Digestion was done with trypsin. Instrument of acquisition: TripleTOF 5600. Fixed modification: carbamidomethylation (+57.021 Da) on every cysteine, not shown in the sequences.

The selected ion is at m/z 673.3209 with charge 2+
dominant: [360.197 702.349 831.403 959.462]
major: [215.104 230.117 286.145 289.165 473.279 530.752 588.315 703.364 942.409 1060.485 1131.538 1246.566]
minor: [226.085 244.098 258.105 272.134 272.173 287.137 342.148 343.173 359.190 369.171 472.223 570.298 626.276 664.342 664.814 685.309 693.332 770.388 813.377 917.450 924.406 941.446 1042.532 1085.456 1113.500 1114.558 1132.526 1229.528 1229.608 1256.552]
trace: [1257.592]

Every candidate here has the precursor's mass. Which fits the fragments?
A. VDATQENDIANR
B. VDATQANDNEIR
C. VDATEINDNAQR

A, i.e. VDATQENDIANR. Ion types: b and y; matched: 13 for A, 8 for B and 7 for C.

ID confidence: 99%
Annotated peaks: [(215.104, "b2"), (272.134, "y2-17"), (286.145, "b3"), (289.165, "y2"), (343.173, "y3-17"), (360.197, "y3"), (369.171, "b4-18"), (473.279, "y4"), (530.752, "y9^2"), (570.298, "y5-18"), (588.315, "y5"), (626.276, "b6-18"), (664.814, "prec-17^2"), (702.349, "y6"), (813.377, "y7-18"), (831.403, "y7"), (941.446, "y8-18"), (942.409, "y8-17"), (959.462, "y8"), (1060.485, "y9"), (1131.538, "y10"), (1229.528, "y11-17"), (1246.566, "y11")]